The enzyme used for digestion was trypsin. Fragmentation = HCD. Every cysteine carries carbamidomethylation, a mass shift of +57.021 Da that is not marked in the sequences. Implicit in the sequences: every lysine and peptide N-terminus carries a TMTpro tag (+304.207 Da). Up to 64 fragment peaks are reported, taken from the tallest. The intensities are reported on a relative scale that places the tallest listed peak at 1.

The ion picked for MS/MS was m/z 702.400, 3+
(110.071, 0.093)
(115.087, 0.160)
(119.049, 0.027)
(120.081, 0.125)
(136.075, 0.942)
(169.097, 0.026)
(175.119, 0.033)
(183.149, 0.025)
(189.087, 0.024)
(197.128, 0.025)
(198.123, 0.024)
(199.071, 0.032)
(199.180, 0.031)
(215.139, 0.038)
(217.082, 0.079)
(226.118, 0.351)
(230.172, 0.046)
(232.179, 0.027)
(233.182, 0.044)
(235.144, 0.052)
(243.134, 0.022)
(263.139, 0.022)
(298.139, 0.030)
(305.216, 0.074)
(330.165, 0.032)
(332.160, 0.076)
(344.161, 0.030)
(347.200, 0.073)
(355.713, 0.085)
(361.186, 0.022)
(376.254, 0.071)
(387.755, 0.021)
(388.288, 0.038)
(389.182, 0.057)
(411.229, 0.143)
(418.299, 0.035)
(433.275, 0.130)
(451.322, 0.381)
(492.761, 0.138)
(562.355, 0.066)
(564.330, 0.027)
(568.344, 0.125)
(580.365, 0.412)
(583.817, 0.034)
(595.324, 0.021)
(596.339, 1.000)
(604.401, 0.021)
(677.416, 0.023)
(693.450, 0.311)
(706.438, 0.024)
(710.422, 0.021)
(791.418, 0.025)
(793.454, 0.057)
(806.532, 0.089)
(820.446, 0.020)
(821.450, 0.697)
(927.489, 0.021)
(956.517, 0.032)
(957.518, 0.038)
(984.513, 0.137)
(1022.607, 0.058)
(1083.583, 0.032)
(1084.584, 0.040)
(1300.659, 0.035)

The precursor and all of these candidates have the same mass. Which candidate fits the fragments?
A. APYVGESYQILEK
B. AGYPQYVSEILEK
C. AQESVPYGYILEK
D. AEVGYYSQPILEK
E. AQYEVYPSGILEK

AGYPQYVSEILEK, listed as B.

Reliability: 0.99
Identified fragments:
- imm Y, 136.075
- internal SE-CO, 189.087
- internal PQ-CO, 198.123
- internal SE-H2O, 199.071
- internal EI-CO, 215.139
- internal SE, 217.082
- internal PQ, 226.118
- internal YV-CO, 235.144
- internal EI, 243.134
- internal YV, 263.139
- whole tag, 305.216
- internal SEI, 330.165
- b1, 376.254
- internal YPQ, 389.182
- b2, 433.275
- y1, 451.322
- y2-H2O, 562.355
- a3, 568.344
- y2, 580.365
- b3, 596.339
- y3, 693.450
- a5, 793.454
- y4, 806.532
- b5, 821.450
- a6, 956.517
- a6 iso1, 957.518
- b6, 984.513
- y6, 1022.607
- b7, 1083.583
- b7 iso1, 1084.584